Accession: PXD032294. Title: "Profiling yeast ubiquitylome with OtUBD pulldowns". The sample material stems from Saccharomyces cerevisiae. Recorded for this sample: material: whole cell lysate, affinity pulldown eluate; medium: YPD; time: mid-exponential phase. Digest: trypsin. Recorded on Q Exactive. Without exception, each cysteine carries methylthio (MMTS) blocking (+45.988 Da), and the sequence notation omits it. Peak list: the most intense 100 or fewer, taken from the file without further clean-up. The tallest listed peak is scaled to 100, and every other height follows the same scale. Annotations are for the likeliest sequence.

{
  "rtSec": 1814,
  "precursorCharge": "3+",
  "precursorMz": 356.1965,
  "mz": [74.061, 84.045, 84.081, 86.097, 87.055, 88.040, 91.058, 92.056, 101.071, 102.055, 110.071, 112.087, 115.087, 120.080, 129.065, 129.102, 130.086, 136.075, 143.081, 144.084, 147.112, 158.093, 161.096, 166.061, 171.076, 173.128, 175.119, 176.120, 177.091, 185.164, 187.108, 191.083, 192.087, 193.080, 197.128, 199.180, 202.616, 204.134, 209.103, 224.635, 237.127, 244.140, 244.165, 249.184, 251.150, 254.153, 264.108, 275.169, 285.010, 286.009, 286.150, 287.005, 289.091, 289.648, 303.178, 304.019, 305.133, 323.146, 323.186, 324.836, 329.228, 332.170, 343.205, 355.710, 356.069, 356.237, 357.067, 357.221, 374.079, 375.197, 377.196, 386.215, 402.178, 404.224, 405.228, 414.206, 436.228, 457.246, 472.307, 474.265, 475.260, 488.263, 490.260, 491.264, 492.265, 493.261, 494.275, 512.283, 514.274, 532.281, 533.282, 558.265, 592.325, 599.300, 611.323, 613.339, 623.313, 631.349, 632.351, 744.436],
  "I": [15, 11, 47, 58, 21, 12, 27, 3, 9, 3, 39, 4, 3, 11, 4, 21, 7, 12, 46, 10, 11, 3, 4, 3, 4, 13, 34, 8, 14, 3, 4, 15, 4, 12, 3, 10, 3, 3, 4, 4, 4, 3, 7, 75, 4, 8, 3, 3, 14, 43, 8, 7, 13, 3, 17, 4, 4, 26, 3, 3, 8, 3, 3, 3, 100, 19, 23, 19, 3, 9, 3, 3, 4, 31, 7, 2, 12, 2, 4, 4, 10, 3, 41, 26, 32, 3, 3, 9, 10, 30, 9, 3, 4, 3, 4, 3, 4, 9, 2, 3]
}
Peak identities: 175.119 = y1, 303.178 = y2, 404.224 = y3, 202.616 = y3²⁺, 475.260 = y4, 532.281 = y5, 631.349 = y6, 744.436 = y7, 323.146 = b3, 436.228 = b4, 592.325 = b6, 286.150 = y2-NH3, 386.215 = y3-H2O, 457.246 = y4-H2O, 514.274 = y5-H2O, 613.339 = y6-H2O, 305.133 = b3-H2O, 87.055 = a1, 158.093 = a2, 74.061 = immonium T, 84.045 = immonium Q-NH3, 86.097 = immonium L/I, 101.071 = immonium Q, 110.071 = immonium H, 112.087 = immonium R-NH3, 176.120 = y1 13C, 405.228 = y3 13C, 533.282 = y5 13C, 632.351 = y6 13C
Top hit: NAHIVGATQR
Match probability: 0.99
Mods: none
Molecular formula: C44H75N17O14
Precursor error: -0.3 ppm
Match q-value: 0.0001
Order not shown by the fragments: N1-H3